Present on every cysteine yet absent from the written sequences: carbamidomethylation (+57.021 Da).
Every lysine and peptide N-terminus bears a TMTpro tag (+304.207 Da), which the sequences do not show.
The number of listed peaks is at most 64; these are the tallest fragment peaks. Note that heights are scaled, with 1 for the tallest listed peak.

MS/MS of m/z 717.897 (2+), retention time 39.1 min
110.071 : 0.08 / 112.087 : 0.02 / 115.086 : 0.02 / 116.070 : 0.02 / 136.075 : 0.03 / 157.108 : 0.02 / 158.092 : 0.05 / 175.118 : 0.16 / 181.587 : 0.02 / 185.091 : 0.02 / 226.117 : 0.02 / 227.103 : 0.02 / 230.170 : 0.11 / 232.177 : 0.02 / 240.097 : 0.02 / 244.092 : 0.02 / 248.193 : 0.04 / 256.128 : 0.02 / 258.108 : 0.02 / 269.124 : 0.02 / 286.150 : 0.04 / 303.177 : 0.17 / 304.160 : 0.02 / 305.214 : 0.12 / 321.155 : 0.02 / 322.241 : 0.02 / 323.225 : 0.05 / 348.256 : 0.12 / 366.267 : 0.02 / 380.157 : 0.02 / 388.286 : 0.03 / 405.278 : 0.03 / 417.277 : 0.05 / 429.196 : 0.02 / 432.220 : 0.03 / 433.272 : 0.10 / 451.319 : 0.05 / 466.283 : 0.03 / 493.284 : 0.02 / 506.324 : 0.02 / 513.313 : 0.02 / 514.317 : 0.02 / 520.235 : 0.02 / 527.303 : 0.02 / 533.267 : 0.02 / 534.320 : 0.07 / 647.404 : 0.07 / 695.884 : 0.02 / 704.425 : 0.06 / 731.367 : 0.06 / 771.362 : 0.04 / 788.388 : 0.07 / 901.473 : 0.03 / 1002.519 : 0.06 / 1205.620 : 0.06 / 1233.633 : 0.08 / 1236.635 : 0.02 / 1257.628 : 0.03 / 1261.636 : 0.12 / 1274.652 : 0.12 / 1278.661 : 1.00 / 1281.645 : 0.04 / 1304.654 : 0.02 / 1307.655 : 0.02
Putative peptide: QTLGPTTEQR
Chance of being right: 0.99
Modified residues: only the fixed ones
Elemental formula: C54[13C]7H104N16[15N]2O21
Calculated monoisotopic mass: 1433.7799 Da
Bonds covered: 8 of 9
Taxon: Mus musculus
Neutral mass: 1433.779 Da
Order not shown by the fragments: P5-T6
Assigned peaks: y_1 = 175.12, y_2 = 303.18, y_3 = 432.22, y_4 = 533.27, y_6 = 731.37, y_7 = 788.39, y_8 = 901.47, y_9 = 1002.52, b_1 = 433.27, b_2 = 534.32, b_3 = 647.40, b_4 = 704.43, y_1-H2O = 157.11, y_1-NH3 = 158.09, y_2-NH3 = 286.15, y_7-NH3 = 771.36, a_1 = 405.28, a_2 = 506.32, GPT internal = 256.13, PTTE internal = 429.20, R-NH3 immonium = 112.09, whole tag = 305.21

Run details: Sample from Mus musculus. Experimental condition: material: chondrocytes; extract: total protein (unenriched); fraction: 09. The digest was prepared with trypsin. The mass spectrometer used for acquisition was Orbitrap Fusion Lumos.